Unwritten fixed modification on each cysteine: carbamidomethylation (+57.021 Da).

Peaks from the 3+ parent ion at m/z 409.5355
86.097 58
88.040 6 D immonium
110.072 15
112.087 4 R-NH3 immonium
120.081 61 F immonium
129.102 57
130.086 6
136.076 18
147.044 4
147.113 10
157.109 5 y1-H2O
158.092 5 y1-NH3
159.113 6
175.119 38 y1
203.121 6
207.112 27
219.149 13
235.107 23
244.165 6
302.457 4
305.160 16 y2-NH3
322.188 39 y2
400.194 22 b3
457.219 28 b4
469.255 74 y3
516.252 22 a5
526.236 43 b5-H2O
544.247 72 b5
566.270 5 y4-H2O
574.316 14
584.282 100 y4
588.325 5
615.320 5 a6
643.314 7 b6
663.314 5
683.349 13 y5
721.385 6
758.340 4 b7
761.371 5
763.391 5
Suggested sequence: RQDGSVDFFR - 99%
Precursor error: +0.6 ppm
Explained intensity: 66%
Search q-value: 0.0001
Stretches of unproven order: R1-D3

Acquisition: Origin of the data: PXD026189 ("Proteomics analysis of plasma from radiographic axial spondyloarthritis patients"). Taxonomy: Homo sapiens. Sample conditions: material: depleted plasma; time: baseline; treatment: none (pre-treatment); clinical group: axial spondyloarthritis, non-responder. Proteolysis: trypsin. Spectra from Q Exactive HF.